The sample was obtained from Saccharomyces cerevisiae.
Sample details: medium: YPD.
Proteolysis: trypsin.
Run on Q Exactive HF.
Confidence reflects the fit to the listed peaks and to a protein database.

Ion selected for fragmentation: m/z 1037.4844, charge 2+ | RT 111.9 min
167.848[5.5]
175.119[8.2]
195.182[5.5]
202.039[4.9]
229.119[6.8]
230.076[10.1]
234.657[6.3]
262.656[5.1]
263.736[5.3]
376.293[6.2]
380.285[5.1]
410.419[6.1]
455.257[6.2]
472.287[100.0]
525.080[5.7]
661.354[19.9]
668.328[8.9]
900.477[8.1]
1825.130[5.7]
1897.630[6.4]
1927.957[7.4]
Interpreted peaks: 175.119 is y1+; 229.119 is int. DI; 230.076 is b2+; 455.257 is y4-NH3+; 472.287 is y4+; 900.477 is y8+
Leading candidate: NDIDDLDMELAELDPSLR
Assignment confidence: 0.60